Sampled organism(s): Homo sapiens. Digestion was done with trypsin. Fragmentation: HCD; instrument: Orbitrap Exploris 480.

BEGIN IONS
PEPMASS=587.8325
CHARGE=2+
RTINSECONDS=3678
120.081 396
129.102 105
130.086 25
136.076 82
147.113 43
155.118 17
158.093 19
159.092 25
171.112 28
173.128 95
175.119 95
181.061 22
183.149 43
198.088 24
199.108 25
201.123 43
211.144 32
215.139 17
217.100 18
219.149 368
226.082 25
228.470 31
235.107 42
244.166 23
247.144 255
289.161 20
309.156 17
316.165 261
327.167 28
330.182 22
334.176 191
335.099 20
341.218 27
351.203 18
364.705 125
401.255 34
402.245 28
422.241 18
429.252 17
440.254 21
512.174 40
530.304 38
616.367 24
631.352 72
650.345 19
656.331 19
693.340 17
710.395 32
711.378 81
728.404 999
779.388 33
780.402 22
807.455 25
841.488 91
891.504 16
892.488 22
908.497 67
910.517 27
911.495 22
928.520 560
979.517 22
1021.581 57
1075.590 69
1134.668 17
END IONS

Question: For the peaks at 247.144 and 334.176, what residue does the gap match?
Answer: The interval measures 87.032 and matches serine (S), residue mass 87.032.

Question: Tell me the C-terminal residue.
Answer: It is arginine (R).

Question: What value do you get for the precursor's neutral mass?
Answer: 1173.650 Da, found by subtracting 1.00728 from the m/z and multiplying the difference by 2.

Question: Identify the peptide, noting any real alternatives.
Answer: VFSLPTQLNR [0.99]

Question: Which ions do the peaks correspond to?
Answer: F immonium at 120.081, y1-NH3 at 158.093, internal SL-CO at 173.128, y1 at 175.119, internal LP-CO at 183.149, internal SL at 201.123, internal LP at 211.144, a2 at 219.149, internal FS at 235.107, b2 at 247.144, y2 at 289.161, internal PTQ-H2O at 309.156, b3-H2O at 316.165, internal PTQ at 327.167, b3 at 334.176, y6(2+) at 364.705, y3 at 402.245, b4-H2O at 429.252, y4 at 530.304, y5 at 631.352, y6-H2O at 710.395, y6-NH3 at 711.378, y6 at 728.404, y7 at 841.488, y8-H2O at 910.517, y8-NH3 at 911.495, y8 at 928.520, y9 at 1075.590
Likely also present: TPKEEAQSLEDLAGFK/3 at m/z 588.30, with y1 at 147.113, b2 at 199.108, y3 at 351.203, y4 at 422.241, y6 at 650.345, y7 at 779.388